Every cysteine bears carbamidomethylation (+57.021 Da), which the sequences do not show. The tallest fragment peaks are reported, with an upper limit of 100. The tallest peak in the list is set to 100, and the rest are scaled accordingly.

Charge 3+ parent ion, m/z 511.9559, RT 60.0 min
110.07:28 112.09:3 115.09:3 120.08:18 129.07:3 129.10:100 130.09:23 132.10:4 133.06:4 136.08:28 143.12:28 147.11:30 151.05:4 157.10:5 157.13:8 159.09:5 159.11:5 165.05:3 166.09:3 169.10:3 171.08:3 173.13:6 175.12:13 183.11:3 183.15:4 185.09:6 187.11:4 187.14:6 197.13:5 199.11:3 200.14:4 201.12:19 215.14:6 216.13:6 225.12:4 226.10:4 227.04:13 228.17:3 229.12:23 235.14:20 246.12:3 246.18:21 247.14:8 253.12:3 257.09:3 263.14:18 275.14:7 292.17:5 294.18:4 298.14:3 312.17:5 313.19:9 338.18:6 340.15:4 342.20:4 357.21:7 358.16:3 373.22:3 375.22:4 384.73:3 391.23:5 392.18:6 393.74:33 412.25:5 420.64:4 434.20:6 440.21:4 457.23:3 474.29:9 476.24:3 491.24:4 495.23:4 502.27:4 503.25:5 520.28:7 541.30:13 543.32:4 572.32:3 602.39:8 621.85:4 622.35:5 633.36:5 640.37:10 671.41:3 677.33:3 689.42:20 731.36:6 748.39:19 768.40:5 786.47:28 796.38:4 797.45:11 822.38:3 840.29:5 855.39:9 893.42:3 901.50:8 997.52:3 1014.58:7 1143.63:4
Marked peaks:
- 147.11: y1
- 246.18: y2
- 375.22: y3
- 474.29: y4
- 602.39: y5
- 689.42: y6
- 786.47: y7
- 393.74: y7^2+
- 901.50: y8
- 1014.58: y9
- 1143.63: y10
- 572.32: y10^2+
- 621.85: y11^2+
- 292.17: b2
- 391.23: b3
- 520.28: b4
- 633.36: b5
- 748.39: b6
- 129.10: y1-H2O
- 130.09: y1-NH3
- 228.17: y2-H2O
- 357.21: y3-H2O
- 671.41: y6-H2O
- 384.73: y7-H2O^2+
- 275.14: b2-NH3
- 373.22: b3-H2O
- 502.27: b4-H2O
- 503.25: b4-NH3
- 731.36: b6-NH3
- 313.19: internal PSK
- 340.15: internal ELD-H2O
- 342.20: internal VEL
- 358.16: internal ELD
- 392.18: internal YVE
- 412.25: internal PSKV
- 457.23: internal VELD
- 541.30: internal PSKVE
- 640.37: internal PSKVEV
- 136.08: immonium Y
- 622.35: y11^2+ isotope
Ranking:
1) KYVELDPSKVEVK (99%)
Calculated mass: 1532.8450 Da; Protein match: Ras GTPase-activating protein 4B (RASA4B, A0A3Q1MDD9); Residues: 379-391; Measured neutral mass: 1532.846 Da

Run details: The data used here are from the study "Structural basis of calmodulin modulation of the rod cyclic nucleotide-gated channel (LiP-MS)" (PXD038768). Sample: Bos taurus. Conditions of this sample: material: rod outer segment membranes. The digestion used trypsin. Fragmentation was carried out by HCD, with Orbitrap Exploris 480 as the instrument.